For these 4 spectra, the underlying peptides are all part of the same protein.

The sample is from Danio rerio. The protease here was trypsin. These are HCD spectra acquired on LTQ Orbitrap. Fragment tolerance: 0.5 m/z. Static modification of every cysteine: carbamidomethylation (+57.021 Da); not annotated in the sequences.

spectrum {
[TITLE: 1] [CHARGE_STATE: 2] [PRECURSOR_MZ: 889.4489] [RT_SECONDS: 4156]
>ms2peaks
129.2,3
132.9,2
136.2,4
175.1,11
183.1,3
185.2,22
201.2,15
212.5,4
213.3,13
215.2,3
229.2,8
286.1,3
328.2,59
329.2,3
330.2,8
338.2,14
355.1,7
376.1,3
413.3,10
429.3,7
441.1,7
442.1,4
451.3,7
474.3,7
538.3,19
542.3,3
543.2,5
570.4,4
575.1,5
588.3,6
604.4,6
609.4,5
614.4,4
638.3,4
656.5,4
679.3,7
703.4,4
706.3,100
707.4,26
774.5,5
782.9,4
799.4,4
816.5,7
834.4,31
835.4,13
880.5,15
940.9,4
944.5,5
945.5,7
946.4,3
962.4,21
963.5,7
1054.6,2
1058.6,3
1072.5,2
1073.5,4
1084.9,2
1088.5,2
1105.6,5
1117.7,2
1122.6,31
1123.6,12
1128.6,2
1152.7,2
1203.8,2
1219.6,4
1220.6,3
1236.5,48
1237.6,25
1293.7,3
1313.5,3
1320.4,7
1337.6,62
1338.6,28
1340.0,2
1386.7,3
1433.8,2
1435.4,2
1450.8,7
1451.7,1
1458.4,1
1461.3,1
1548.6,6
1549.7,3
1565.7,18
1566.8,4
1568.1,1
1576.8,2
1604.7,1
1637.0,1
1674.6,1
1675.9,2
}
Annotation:
| m/z | ion |
|---|---|
| 136.2 | Imm-Y |
| 175.1 | y1 |
| 185.2 | a2 |
| 213.3 | b2 |
| 328.2 | b3 |
| 338.2 | y2 |
| 413.3 | a4 |
| 451.3 | y3 |
| 538.3 | y4 |
| 542.3 | b5 |
| 609.4 | y5 |
| 638.3 | b6-18 |
| 706.3 | y6 |
| 707.4 | y6 13C |
| 799.4 | b7-17 |
| 834.4 | y7 |
| 835.4 | y7 13C |
| 880.5 | precursor-18^2+ |
| 945.5 | y8-17 |
| 946.4 | y8-17 13C |
| 962.4 | y8 |
| 963.5 | y8 13C |
| 1054.6 | b9-18 |
| 1072.5 | b9 |
| 1122.6 | y9 |
| 1123.6 | y9 13C |
| 1219.6 | y10-17 |
| 1220.6 | y10-17 13C |
| 1236.5 | y10 |
| 1237.6 | y10 13C |
| 1337.6 | y11 |
| 1338.6 | y11 13C |
| 1433.8 | y12-17 |
| 1450.8 | y12 |
| 1451.7 | y12 13C |
| 1548.6 | y13-17 |
| 1549.7 | y13-17 13C |
| 1565.7 | y13 |
| 1566.8 | y13 13C |
Proposed peptides:
  IVDITNCQQPASLYR	very strong

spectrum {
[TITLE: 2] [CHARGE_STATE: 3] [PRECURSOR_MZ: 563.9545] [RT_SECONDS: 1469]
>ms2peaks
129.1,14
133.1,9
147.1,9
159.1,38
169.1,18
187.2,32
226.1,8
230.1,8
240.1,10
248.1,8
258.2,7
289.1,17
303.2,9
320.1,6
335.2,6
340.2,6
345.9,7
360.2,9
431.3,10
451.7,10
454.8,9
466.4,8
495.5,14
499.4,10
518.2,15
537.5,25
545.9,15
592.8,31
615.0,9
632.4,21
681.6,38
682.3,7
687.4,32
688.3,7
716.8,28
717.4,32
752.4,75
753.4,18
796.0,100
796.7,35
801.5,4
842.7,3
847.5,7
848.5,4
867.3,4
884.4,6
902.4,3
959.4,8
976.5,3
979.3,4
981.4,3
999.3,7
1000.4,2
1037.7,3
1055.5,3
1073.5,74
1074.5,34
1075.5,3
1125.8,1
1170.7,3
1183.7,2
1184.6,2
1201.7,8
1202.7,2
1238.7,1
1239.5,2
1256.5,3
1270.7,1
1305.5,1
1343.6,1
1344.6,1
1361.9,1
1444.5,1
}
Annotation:
| m/z | ion |
|---|---|
| 129.1 | y1-18 |
| 147.1 | y1 |
| 159.1 | a2 |
| 169.1 | b2-18 |
| 187.2 | b2 |
| 240.1 | b3-18 |
| 248.1 | y2 |
| 258.2 | b3 |
| 335.2 | y3 |
| 431.3 | y4-17 |
| 454.8 | y12^3+ |
| 518.2 | y5-17 |
| 537.5 | y10^2+ |
| 632.4 | y6 |
| 681.6 | y12^2+ |
| 716.8 | y13^2+ |
| 752.4 | y14^2+ |
| 796.0 | y15^2+ |
| 847.5 | y8 |
| 848.5 | y8 13C |
| 959.4 | y9-17 |
| 976.5 | y9 |
| 1055.5 | y10-18 |
| 1073.5 | y10 |
| 1074.5 | y10 13C |
| 1184.6 | y11-17 |
| 1201.7 | y11 |
| 1202.7 | y11 13C |
Proposed peptides:
  VSAACQPESKPSISTK	very strong

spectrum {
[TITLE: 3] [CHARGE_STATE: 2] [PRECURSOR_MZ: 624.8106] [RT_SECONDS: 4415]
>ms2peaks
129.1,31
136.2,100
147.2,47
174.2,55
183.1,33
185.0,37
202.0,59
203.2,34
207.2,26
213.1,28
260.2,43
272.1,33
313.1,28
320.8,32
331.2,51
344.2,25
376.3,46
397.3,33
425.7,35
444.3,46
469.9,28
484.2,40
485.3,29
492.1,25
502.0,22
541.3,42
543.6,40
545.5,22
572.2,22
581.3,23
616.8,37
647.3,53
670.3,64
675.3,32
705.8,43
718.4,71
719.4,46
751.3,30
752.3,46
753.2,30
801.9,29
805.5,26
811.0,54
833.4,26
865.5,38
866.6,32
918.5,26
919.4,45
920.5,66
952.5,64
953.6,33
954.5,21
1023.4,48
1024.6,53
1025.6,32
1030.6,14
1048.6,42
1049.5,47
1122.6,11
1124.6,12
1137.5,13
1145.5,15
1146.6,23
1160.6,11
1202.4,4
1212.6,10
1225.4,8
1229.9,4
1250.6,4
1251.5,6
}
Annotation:
| m/z | ion |
|---|---|
| 129.1 | y1-18 |
| 147.2 | y1 |
| 174.2 | a2 |
| 185.0 | b2-17 |
| 202.0 | b2 |
| 260.2 | y2 |
| 313.1 | b3-18 or y3-18 |
| 331.2 | y3 or b3 |
| 444.3 | y4 |
| 543.6 | y5 |
| 805.5 | b7 |
| 918.5 | y8 or b8 |
| 1030.6 | y9-17 |
Proposed peptides:
  NSEDEMVLALK	very strong

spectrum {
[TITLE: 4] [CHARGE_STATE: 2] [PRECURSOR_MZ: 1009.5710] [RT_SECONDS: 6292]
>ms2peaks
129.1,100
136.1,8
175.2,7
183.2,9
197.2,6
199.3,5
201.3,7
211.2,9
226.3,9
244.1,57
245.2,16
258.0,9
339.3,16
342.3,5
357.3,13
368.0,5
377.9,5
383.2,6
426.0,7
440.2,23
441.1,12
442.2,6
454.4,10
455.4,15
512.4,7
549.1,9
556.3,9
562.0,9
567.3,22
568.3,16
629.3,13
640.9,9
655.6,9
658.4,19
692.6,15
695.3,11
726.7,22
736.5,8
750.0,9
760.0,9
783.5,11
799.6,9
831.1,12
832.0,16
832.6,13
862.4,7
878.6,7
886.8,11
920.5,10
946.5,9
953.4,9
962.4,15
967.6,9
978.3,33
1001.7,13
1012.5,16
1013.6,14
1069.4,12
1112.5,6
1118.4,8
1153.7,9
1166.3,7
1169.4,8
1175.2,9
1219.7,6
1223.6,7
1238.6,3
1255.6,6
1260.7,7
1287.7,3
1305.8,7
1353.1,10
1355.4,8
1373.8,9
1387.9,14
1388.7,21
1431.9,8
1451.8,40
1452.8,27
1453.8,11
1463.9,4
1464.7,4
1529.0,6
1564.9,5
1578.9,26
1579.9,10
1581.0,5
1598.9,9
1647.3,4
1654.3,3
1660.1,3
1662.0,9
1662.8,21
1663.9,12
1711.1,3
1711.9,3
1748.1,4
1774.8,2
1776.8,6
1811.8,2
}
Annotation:
| m/z | ion |
|---|---|
| 129.1 | y1-18 |
| 211.2 | b2-18 |
| 244.1 | y2 |
| 339.3 | b3-18 |
| 357.3 | b3 |
| 440.2 | y4 |
| 454.4 | b4 |
| 562.0 | b10^2+ |
| 567.3 | b5 |
| 726.7 | y13^2+ |
| 832.0 | y15^2+ |
| 862.4 | b8 |
| 878.6 | y8-18 |
| 1219.7 | b11-17 |
| 1238.6 | y11-17 |
| 1255.6 | y11 |
| 1451.8 | y13 |
| 1452.8 | y13 13C |
| 1463.9 | b13 |
| 1464.7 | b13 13C |
| 1564.9 | y14 |
| 1578.9 | b14 |
| 1579.9 | b14 13C |
| 1662.0 | y15 |
Proposed peptides:
  DLKPIPVVM(ox)LNLNDPVPK	very strong

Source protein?
Vitellogenin 3, phosvitinless isoform X1 (vtg3, A0AC58GPD5).

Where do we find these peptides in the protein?
IVDITNCQQPASLYR (194-208), DLKPIPVVMLNLNDPVPK (304-321), NSEDEMVLALK (484-494), VSAACQPESKPSISTK (1162-1177).

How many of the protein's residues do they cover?
60 of the 1265 residues, or 5%.